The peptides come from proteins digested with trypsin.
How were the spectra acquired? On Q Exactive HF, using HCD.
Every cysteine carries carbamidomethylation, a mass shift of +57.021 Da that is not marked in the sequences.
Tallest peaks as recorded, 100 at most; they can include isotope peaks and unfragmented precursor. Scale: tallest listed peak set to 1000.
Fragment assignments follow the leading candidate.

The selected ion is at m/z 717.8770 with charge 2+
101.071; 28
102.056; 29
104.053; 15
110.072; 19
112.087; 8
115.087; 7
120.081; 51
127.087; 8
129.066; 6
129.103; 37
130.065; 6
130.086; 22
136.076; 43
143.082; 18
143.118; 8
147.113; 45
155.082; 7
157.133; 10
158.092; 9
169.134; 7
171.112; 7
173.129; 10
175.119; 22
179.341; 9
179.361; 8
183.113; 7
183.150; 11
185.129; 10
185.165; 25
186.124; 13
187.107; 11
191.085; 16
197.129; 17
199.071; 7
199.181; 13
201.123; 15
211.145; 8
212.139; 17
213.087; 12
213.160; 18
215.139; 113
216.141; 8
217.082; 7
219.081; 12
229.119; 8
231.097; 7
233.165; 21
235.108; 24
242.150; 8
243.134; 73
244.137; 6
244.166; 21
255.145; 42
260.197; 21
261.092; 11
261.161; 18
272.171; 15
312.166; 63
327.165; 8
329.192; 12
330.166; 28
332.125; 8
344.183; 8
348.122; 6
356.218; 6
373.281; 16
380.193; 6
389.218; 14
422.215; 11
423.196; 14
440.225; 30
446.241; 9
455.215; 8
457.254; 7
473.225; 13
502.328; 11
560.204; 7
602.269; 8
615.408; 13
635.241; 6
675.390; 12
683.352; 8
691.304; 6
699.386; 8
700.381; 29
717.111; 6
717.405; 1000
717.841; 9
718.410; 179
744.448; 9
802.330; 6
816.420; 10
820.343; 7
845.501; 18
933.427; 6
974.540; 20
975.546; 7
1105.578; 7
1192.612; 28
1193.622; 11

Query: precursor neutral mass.
Computed: 1433.739 Da. Method: (m/z − 1.00728) × 2.

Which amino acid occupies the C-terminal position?
Lysine, i.e. K.

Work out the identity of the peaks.
y1 147.113, y2 260.197, y3 373.281, y4 502.328, y5 615.408, y6 744.448, y7 845.501, y8 974.540, y9 1105.578, y10 1192.612, b2 243.134, b3 330.166, b7 820.343, b8 933.427, y1-18 129.103, y1-17 130.086, b7-18 802.330, a2 215.139, internal-TEL 344.183, internal-ESM 348.122, internal-LEI 356.218, internal-ETEL 473.225, imm. E 102.056, imm. M 104.053, a2 iso1 216.141, b2 iso1 244.137, y8 iso1 975.546, y10 iso1 1193.622

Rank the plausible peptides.
LESMETELEILK [99%]

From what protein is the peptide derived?
Dynactin subunit 1 (dnc-1, E2JKZ0, Caenorhabditis elegans), residues 434 to 445.